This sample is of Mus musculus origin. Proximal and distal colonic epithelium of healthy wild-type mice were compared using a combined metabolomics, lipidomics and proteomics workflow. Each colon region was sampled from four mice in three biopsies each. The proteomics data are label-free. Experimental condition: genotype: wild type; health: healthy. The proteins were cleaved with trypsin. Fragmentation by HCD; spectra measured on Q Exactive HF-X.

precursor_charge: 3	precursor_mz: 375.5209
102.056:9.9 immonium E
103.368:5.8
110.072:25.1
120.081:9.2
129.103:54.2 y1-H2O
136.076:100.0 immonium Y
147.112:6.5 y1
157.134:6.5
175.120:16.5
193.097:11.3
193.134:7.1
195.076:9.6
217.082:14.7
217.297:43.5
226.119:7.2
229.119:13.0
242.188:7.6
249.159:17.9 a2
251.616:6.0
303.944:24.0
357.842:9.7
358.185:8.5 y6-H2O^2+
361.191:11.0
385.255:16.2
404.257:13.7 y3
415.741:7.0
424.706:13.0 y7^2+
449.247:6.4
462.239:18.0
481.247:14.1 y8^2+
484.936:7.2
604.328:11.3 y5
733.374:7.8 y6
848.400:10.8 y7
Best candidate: YLDEAEKEK
Estimated confidence: 0.99
Error: +1.0 ppm; Source protein: SWI/SNF-related matrix-associated actin-dependent regulator of chromatin subfamily E member 1-related (Hmg20b, Q9Z104); Protein's organism: Mus musculus; Observed mass: 1123.541 Da